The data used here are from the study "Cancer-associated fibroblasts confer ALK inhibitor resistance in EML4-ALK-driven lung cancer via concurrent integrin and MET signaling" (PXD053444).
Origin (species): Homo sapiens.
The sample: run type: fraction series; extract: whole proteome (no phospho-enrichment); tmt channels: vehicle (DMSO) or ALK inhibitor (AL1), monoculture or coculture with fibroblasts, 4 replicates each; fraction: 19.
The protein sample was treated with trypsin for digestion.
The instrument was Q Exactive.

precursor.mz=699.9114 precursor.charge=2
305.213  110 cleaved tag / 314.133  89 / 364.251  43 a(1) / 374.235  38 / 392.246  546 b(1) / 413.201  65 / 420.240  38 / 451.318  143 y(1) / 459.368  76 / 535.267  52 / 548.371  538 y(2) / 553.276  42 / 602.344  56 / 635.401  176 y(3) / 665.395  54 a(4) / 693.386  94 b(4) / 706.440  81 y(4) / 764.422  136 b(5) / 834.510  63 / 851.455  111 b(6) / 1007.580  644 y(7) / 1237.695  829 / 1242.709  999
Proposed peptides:
1. (tmtpro)-SPGFASPK(tmtpro), probability 0.99
Molecular formula: C52[13C]14H105N11[15N]4O17
Precursor mass error: -5.8 ppm
Cleavages seen: 5 of 7
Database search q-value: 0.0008
Protein match: Nuclear pore complex protein Nup153 (NUP153, P49790)
Position in protein: 614-621
Species: Homo sapiens
Residues whose order the peaks leave open: P2-F4